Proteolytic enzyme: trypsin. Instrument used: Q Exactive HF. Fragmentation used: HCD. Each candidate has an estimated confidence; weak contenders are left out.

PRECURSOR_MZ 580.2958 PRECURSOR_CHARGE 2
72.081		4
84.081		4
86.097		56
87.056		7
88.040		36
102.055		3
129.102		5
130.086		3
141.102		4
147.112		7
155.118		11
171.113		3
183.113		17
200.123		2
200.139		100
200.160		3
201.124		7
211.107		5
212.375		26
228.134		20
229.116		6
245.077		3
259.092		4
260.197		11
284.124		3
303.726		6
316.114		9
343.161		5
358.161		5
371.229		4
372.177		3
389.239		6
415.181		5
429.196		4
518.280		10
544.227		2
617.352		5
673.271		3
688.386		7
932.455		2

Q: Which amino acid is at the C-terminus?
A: Lysine, written K.

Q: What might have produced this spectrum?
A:
- NLDEAVEELK - 0.99

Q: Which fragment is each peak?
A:
72.081	imm(V)
84.081	imm(K-NH3)
86.097	imm(L/I)
87.056	a1
88.040	imm(D)
102.055	imm(E)
129.102	y1-H2O
130.086	y1-NH3
147.112	y1
171.113	internal-AV
200.139	a2
201.124	internal-LD-CO
211.107	b2-NH3
228.134	b2
229.116	internal-LD
245.077	internal-DE
259.092	internal-EE
260.197	y2
316.114	internal-DEA
343.161	b3
358.161	internal-LDE
371.229	y3-H2O
372.177	internal-EEL
389.239	y3
415.181	internal-DEAV
429.196	internal-LDEA
518.280	y4
617.352	y5
688.386	y6
932.455	y8

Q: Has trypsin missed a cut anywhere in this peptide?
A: Count: 0.